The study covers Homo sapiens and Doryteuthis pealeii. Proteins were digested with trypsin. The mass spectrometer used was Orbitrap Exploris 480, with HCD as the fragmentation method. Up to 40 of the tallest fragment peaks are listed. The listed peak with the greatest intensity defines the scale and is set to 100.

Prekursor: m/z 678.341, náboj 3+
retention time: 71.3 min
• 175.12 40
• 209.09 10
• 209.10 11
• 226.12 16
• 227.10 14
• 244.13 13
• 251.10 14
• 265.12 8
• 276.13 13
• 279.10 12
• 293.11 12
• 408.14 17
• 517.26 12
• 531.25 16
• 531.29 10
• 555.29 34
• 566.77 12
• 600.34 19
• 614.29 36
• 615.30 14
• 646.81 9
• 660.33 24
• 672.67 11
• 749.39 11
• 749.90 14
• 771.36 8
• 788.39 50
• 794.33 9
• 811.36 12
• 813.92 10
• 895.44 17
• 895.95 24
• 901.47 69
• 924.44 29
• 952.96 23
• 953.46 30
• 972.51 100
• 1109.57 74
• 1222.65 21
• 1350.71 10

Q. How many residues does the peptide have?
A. 16 residues long.

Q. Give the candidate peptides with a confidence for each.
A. KDYEFQIHALQEQVER
ID confidence: 99%

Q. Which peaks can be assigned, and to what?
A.
m/z 972.51: y8
m/z 1109.57: y9
m/z 901.47: y7
m/z 788.39: y6
m/z 175.12: y1
m/z 555.29: y9²⁺
m/z 953.46: y15²⁺ iso1
m/z 924.44: b7
m/z 895.95: y14²⁺ iso1
m/z 660.33: y5
m/z 952.96: y15²⁺
m/z 1222.65: y10
m/z 408.14: DYE internal
m/z 895.44: y14²⁺
m/z 226.12: b2-H2O
m/z 531.25: b8²⁺
m/z 227.10: b2-NH3
m/z 749.90: y12²⁺ iso1
m/z 251.10: DY-CO internal
m/z 276.13: FQ internal
m/z 244.13: b2
m/z 293.11: YE internal
m/z 566.77: b9²⁺
m/z 811.36: b6
m/z 279.10: DY internal
m/z 672.67: precursor-NH3³⁺
m/z 209.10: HA internal
m/z 749.39: y12²⁺
m/z 813.92: y13²⁺
m/z 1350.71: y11
m/z 531.29: y4
m/z 794.33: b6-NH3
m/z 771.36: y6-NH3
m/z 265.12: YE-CO internal

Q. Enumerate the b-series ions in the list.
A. b2, b6, b7, b8 and b9.

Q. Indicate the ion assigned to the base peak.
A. The peak at m/z 972.51 is y8: the last 8 residues (ALQEQVER), charge 1+.

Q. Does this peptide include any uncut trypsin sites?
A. Yes, 1; the enzyme did not cut after K1.